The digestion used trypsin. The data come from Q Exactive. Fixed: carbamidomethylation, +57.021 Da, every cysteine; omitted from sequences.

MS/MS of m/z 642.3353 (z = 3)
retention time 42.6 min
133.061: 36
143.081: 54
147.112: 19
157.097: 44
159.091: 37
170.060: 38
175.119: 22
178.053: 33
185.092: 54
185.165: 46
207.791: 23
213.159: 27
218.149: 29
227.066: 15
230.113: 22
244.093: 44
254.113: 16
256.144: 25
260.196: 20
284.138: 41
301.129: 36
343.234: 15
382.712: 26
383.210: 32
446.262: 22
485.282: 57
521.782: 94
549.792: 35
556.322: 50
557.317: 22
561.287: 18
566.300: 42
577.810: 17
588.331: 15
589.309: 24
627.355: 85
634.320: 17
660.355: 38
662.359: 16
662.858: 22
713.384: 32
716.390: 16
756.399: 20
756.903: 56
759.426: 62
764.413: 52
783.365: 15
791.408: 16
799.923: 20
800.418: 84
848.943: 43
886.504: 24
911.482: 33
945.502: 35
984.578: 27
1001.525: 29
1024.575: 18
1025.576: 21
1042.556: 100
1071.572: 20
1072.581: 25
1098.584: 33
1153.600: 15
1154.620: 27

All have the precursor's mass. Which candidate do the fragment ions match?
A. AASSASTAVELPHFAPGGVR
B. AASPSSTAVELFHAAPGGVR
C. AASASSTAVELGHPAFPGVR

B, namely AASPSSTAVELFHAAPGGVR. b and y ion matches: 5 for A, 14 for B and 3 for C.

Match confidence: 0.99
Identified fragments: 143.081 -> b2; 175.119 -> y1; 230.113 -> b3; 382.712 -> y8++; 485.282 -> y5; 556.322 -> y6; 627.355 -> y7; 662.359 -> y13++; 662.858 -> y13++ iso1; 756.399 -> y15++; 764.413 -> y8; 791.408 -> y16-NH3++; 799.923 -> y16++; 911.482 -> y9; 1024.575 -> y10; 1025.576 -> y10 iso1; 1153.600 -> y11